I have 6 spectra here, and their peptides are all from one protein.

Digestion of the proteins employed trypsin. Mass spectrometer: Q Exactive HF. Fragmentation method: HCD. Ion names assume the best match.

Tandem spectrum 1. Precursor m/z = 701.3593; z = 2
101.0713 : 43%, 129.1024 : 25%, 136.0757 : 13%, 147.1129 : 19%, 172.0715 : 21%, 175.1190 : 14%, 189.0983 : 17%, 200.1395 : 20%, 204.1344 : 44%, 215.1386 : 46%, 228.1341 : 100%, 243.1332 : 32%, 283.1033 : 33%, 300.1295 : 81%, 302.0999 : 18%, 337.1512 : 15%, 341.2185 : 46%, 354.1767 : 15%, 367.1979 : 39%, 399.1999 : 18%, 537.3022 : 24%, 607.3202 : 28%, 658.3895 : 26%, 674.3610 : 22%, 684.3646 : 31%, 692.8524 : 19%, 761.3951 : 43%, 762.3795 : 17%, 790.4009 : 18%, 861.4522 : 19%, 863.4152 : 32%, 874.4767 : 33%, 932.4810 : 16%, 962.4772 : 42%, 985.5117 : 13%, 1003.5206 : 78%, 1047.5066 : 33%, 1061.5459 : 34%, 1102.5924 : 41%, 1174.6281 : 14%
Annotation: 147.1129 (y1 +K), 204.1344 (y2 +G), 367.1979 (y3 +Y), 537.3022 (y5 +GL), 674.3610 (y6 +H), 761.3951 (y7 +S), 874.4767 (y8 +L), 1003.5206 (y9 +E), 1102.5924 (y10 +V), 172.0715 (b2 +GN), 300.1295 (b3 +Q), 399.1999 (b4 +V), 129.1024 (y1-H2O), 985.5117 (y9-H2O), 607.3202 (y11-NH3^2), 283.1033 (b3-NH3), 692.8524 (p-NH3^2), 200.1395 (int. QV-CO), 215.1386 (int. EL-CO), 228.1341 (int. QV), 243.1332 (int. EL), 101.0713 (Imm-Q), 136.0757 (Imm-Y)
Hits: {"GNQVELSHGLYGK": "99%"}

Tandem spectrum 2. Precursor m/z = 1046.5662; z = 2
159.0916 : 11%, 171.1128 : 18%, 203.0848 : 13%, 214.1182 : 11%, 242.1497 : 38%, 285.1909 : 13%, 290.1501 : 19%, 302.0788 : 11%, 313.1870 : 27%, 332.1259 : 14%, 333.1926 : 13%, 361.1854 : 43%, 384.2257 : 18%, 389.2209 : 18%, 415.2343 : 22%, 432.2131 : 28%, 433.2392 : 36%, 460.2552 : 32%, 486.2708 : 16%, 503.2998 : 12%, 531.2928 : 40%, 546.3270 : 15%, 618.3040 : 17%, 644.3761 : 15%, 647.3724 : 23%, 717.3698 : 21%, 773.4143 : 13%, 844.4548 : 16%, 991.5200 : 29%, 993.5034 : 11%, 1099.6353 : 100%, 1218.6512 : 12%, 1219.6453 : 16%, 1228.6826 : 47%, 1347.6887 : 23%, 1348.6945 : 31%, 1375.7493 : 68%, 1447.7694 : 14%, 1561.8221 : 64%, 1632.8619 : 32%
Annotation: 433.2392 (y4), 546.3270 (y5 +L), 647.3724 (y6 +T), 1099.6353 (y10), 1228.6826 (y11 +E), 1375.7493 (y12 +F), 1561.8221 (y13 +W), 1632.8619 (y14 +A), 171.1128 (b2 +VA), 242.1497 (b3 +A), 313.1870 (b4 +A), 460.2552 (b5 +F), 531.2928 (b6 +A), 717.3698 (b7 +W), 415.2343 (y4-H2O), 285.1909 (a4), 503.2998 (a6), 214.1182 (int. AAA), 290.1501 (int. AAF), 361.1854 (int. AAAF), 159.0916 (Imm-W)
Hits: {"VAAAFAWFEPELLTLGQTK": "90%"}

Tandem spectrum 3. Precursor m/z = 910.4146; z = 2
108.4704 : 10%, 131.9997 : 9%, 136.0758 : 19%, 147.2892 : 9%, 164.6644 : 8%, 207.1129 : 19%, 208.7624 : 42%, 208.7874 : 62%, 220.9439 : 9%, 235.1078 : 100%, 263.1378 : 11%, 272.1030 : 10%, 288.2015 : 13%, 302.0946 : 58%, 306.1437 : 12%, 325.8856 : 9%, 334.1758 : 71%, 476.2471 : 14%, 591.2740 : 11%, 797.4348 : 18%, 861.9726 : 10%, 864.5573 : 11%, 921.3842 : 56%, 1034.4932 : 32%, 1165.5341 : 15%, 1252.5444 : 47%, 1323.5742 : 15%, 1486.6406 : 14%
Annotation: 476.2471 (y4), 591.2740 (y5 +D), 921.3842 (y8 +SDQ), 1034.4932 (y9 +L), 1165.5341 (y10 +M), 1252.5444 (y11 +S), 1323.5742 (y12 +A), 1486.6406 (y13 +Y), 235.1078 (b2 +AY), 334.1758 (b3 +V), 207.1129 (a2), 263.1378 (int. YV), 136.0758 (Imm-Y)
Hits: {"AYVYASMLSDQDTNNK": "99%"}

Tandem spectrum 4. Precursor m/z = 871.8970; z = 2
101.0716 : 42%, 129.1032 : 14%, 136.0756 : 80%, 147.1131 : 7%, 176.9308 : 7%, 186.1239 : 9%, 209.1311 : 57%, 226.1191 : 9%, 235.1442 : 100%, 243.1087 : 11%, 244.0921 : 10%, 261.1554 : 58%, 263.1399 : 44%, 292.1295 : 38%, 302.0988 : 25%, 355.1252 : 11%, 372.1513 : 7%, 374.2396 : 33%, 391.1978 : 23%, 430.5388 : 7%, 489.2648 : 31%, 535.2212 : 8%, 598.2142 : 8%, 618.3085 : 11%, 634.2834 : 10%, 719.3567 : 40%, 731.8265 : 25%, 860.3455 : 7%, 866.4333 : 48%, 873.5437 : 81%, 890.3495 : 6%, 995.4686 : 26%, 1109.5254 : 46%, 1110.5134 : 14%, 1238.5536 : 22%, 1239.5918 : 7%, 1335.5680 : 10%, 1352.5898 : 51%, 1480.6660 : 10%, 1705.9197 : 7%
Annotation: 147.1131 (y1 +K), 261.1554 (y2 +N), 374.2396 (y3 +I), 489.2648 (y4 +D), 618.3085 (y5 +E), 719.3567 (y6 +T), 866.4333 (y7 +F), 995.4686 (y8 +E), 1238.5536 (y10 +EN), 1352.5898 (y11 +N), 1480.6660 (y12 +Q), 263.1399 (b2 +VY), 391.1978 (b3 +Q), 634.2834 (b5 +NE), 129.1032 (y1-H2O), 1335.5680 (y11-NH3), 731.8265 (y12-H2O^2), 860.3455 (b7-NH3), 235.1442 (a2), 243.1087 (int. QN), 244.0921 (int. NE), 292.1295 (int. YQ), 372.1513 (int. QNE), 101.0716 (Imm-Q), 136.0756 (Imm-Y)
Hits: {"VYQNENEFTEDINK": "99%"}

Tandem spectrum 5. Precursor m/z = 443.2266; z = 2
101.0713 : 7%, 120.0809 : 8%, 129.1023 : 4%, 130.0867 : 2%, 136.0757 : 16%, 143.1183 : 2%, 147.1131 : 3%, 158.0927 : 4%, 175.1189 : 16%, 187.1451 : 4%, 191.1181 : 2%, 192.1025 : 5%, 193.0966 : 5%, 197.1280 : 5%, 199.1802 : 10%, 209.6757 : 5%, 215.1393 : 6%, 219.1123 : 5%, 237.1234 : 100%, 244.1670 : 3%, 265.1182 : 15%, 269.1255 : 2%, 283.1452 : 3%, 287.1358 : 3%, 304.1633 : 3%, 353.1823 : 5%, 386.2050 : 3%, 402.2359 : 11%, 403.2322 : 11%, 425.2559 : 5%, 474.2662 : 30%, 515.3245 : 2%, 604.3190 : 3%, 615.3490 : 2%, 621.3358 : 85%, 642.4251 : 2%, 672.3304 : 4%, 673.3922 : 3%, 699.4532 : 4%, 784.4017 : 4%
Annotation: 175.1189 (y1 +R), 304.1633 (y2 +E), 403.2322 (y3 +V), 474.2662 (y4 +A), 621.3358 (y5 +F), 784.4017 (y6 +Y), 265.1182 (b2 +TY), 158.0927 (y1-NH3), 287.1358 (y2-NH3), 386.2050 (y3-NH3), 604.3190 (y5-NH3), 237.1234 (a2), 191.1181 (int. FA-CO), 219.1123 (int. FA), 120.0809 (Imm-F), 136.0757 (Imm-Y)
Hits: {"TYFAVER": "99%"}

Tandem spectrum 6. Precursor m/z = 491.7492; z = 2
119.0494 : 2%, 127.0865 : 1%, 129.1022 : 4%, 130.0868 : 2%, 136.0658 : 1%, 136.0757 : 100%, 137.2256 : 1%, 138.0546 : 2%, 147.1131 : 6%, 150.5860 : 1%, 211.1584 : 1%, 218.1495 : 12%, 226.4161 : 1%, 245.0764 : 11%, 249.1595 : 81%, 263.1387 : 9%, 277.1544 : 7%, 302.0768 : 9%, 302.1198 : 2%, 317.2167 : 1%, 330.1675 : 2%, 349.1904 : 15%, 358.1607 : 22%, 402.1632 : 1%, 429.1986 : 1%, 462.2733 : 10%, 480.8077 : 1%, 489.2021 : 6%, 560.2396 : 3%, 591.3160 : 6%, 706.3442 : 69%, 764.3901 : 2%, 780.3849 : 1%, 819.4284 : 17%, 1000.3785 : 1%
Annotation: 147.1131 (y1 +K), 218.1495 (y2 +A), 349.1904 (y3 +M), 462.2733 (y4 +I), 591.3160 (y5 +E), 706.3442 (y6 +D), 819.4284 (y7 +I), 277.1544 (b2 +YI), 129.1022 (y1-H2O), 130.0868 (y1-NH3), 249.1595 (a2), 245.0764 (int. DE), 358.1607 (int. IDE), 489.2021 (int. DEIM), 136.0757 (Imm-Y)
Hits: {"YIDEIMAK": "99%"}

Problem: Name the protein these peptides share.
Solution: Oligopeptidase F (BSQ49_03275, A0A3Q8C8Z4, Liquorilactobacillus hordei).

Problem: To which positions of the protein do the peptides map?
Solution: VYQNENEFTEDINK (25-38), TYFAVER (66-72), AYVYASMLSDQDTNNK (77-92), VAAAFAWFEPELLTLGQTK (108-126), YIDEIMAK (143-150), GNQVELSHGLYGK (195-207).

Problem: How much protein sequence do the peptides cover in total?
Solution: Coverage: 77 of 603 residues, 13%.